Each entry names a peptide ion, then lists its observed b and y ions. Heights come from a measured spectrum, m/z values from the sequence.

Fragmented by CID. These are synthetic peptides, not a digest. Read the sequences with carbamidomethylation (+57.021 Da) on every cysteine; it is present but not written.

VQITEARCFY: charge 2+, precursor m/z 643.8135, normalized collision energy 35
<pre>
228.1343/35% (b2)
329.1496/8% (y2)
341.2183/19% (b3)
442.2660/7% (b4)
479.7424/13% (b8^2)
489.1802/13% (y3)
530.2501/7% (y8^2)
553.2766/100% (b9^2)
571.3086/13% (b5)
594.2793/7% (y9^2)
716.3185/37% (y5)
798.4468/20% (b7)
845.3610/25% (y6)
946.4088/75% (y7)
958.4775/17% (b8)
1059.4928/96% (y8)
1105.5459/12% (b9)
</pre>

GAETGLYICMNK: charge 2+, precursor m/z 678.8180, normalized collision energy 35
<pre>
258.1085/5% (b3)
261.1557/8% (y2)
359.1561/12% (b4)
392.1962/16% (y3)
416.1776/9% (b5)
471.2328/1% (y7^2)
499.7435/2% (y8^2)
529.2617/49% (b6)
550.2674/8% (y9^2)
552.2269/85% (y4)
614.7887/14% (y10^2)
650.3073/27% (y11^2)
665.3109/59% (y5)
692.3250/25% (b7)
805.4091/56% (b8)
828.3743/100% (y6)
941.4583/27% (y7)
965.4397/17% (b9)
998.4798/45% (y8)
1096.4802/12% (b10)
1099.5275/25% (y9)
1210.5231/14% (b11)
1228.5701/2% (y10)
</pre>

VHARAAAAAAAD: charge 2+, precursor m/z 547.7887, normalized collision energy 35
<pre>
205.0819/3% (y2)
237.1346/2% (b2)
276.1190/3% (y3)
347.1561/3% (y4)
374.7143/3% (b8^2)
410.2328/25% (b9^2)
418.1932/2% (y5)
445.7514/94% (b10^2)
481.2700/100% (b11^2)
489.2303/2% (y6)
498.2545/2% (y11^2)
606.3470/3% (b6)
677.3842/5% (b7)
748.4213/8% (b8)
819.4584/11% (b9)
858.4428/5% (y10)
890.4955/6% (b10)
</pre>

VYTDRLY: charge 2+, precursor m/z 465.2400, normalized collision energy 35
<pre>
182.0812/7% (y1)
263.1390/32% (b2)
295.1652/2% (y2)
334.1741/2% (y5^2)
364.1867/5% (b3)
374.7030/1% (b6^2)
415.7058/3% (y6^2)
451.2664/4% (y3)
566.2933/8% (y4)
635.3148/2% (b5)
667.3409/100% (y5)
748.3988/13% (b6)
830.4043/6% (y6)
</pre>

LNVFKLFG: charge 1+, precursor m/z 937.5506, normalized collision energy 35
<pre>
327.2027/5% (b3)
464.2867/6% (y4)
474.2711/12% (b4)
602.3661/13% (b5)
611.3552/8% (y5)
710.4236/4% (y6)
715.4501/96% (b6)
824.4665/24% (y7)
862.5186/100% (b7)
</pre>

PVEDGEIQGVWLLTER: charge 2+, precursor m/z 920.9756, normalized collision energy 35
<pre>
304.1616/3% (y2)
326.1711/8% (b3)
405.2092/18% (y3)
441.1980/19% (b4)
498.2195/5% (b5)
518.2933/26% (y4)
627.2620/29% (b6)
631.3774/31% (y5)
672.3695/2% (y11^2)
740.3461/30% (b7)
758.3937/1% (y13^2)
817.4567/100% (y6)
822.9150/8% (y14^2)
868.4047/37% (b8)
872.4492/2% (y15^2)
916.5251/2% (y7)
925.4261/2% (b9)
973.5466/100% (y8)
1024.4945/42% (b10)
1101.6051/99% (y9)
1210.5739/15% (b11)
1214.6892/53% (y10)
1323.6580/15% (b12)
1343.7318/8% (y11)
1400.7533/31% (y12)
1436.7421/22% (b13)
1515.7802/17% (y13)
1537.7897/3% (b14)
1644.8228/11% (y14)
1666.8323/3% (b15)
</pre>

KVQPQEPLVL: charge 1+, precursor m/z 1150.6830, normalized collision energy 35
<pre>
356.2292/1% (b3)
441.3072/8% (y4)
570.3497/2% (y5)
581.3406/4% (b5)
710.3832/53% (b6)
795.4611/49% (y7)
807.4359/1% (b7)
920.5200/17% (b8)
923.5197/8% (y8)
1019.5884/100% (b9)
1022.5881/2% (y9)
</pre>

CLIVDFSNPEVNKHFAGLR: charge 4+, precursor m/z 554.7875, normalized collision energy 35
<pre>
274.1220/16% (b2)
282.1686/1% (y5^2)
345.2245/2% (y3)
350.6981/3% (y6^2)
387.2061/17% (b3)
416.2616/4% (y4)
423.2350/40% (y11^3)
461.2494/10% (y12^3)
471.7670/1% (y8^2)
486.2745/5% (b4)
490.2600/8% (y13^3)
521.3013/7% (y9^2)
539.2828/18% (y14^3)
563.3300/4% (y5)
577.6251/22% (y15^3)
585.8226/4% (y10^2)
601.3014/11% (b5)
610.6479/24% (y16^3)
634.3489/64% (y11^2)
643.6490/1% (b17^3)
648.3427/100% (y17^3)
686.0374/4% (y18^3)
691.3704/6% (y12^2)
700.3889/3% (y6)
734.8864/6% (y13^2)
748.3698/6% (b6)
808.4206/8% (y14^2)
835.4019/2% (b7)
865.9341/26% (y15^2)
915.4683/3% (y16^2)
949.4448/2% (b8)
</pre>

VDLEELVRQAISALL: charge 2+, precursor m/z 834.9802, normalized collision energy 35
<pre>
403.2551/3% (y4)
516.3392/2% (y5)
541.7957/2% (b9^2)
577.3142/5% (b10^2)
606.8691/2% (y11^2)
633.8563/31% (b11^2)
671.3904/2% (y12^2)
677.3723/17% (b12^2)
699.3560/12% (b6)
712.8908/45% (b13^2)
769.4329/100% (b14^2)
798.4244/3% (b7)
871.5359/3% (y8)
954.5255/3% (b8)
1082.5841/2% (b9)
1153.6212/7% (b10)
1266.7052/19% (b11)
1353.7373/3% (b12)
1424.7744/3% (b13)
</pre>

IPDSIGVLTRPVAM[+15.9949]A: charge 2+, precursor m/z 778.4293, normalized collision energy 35
<pre>
308.1275/7% (y3)
326.1711/5% (b3)
413.2031/12% (b4)
504.2487/32% (y5)
526.2871/12% (b5)
526.8086/7% (b10^2)
572.3314/2% (y11^2)
583.3086/9% (b6)
624.8691/7% (b12^2)
660.3497/39% (y6)
673.3608/7% (y13^2)
682.3770/68% (b7)
721.8872/62% (y14^2)
733.9054/57% (b14^2)
761.3975/71% (y7)
795.4611/11% (b8)
874.4815/75% (y8)
896.5088/9% (b9)
973.5499/18% (y9)
1030.5714/100% (y10)
1052.6099/57% (b10)
1143.6554/12% (y11)
1230.6875/7% (y12)
1248.7311/11% (b12)
1319.7682/7% (b13)
1345.7144/7% (y13)
</pre>

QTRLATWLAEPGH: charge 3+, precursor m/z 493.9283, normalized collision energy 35
<pre>
156.0768/9% (y1)
213.0982/2% (y2)
255.6190/4% (y5^2)
310.1510/47% (y3)
312.1610/19% (y6^2)
336.1954/2% (b6^2)
386.2146/2% (b3)
405.2007/14% (y7^2)
429.2350/41% (b7^2)
439.1936/25% (y4)
455.7245/5% (y8^2)
485.7771/45% (b8^2)
499.2987/2% (b4)
510.2307/100% (y5)
521.2957/28% (b9^2)
570.3358/8% (b5)
585.8170/24% (b10^2)
623.3148/26% (y6)
625.8356/5% (y11^2)
634.3433/4% (b11^2)
662.8541/5% (b12^2)
671.3835/11% (b6)
676.3595/2% (y12^2)
809.3940/2% (y7)
857.4628/18% (b7)
970.5469/3% (b8)
</pre>

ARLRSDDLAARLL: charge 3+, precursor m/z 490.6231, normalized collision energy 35
<pre>
201.1472/3% (y3^2)
228.1455/5% (b2)
249.1690/8% (b4^2)
292.6850/4% (b5^2)
341.2296/9% (b3)
350.1985/100% (b6^2)
386.2398/32% (y7^2)
401.2871/1% (y3)
407.7119/95% (b7^2)
443.7533/3% (y8^2)
464.2540/17% (b8^2)
472.3242/12% (y4)
497.3307/1% (b4)
499.7725/5% (b9^2)
543.3613/21% (y5)
565.3198/3% (y10^2)
613.3416/6% (b11^2)
621.8619/14% (y11^2)
656.4454/65% (y6)
669.8837/4% (b12^2)
699.3896/3% (b6)
771.4723/42% (y7)
886.4993/1% (y8)
973.5313/1% (y9)
</pre>

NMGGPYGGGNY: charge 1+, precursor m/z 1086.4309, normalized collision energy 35
<pre>
457.1864/1% (b5)
467.1885/9% (y5)
620.2497/15% (b6)
630.2518/4% (y6)
677.2712/6% (b7)
727.3046/80% (y7)
734.2927/5% (b8)
784.3260/51% (y8)
791.3141/12% (b9)
841.3475/100% (y9)
905.3571/42% (b10)
972.3880/30% (y10)
</pre>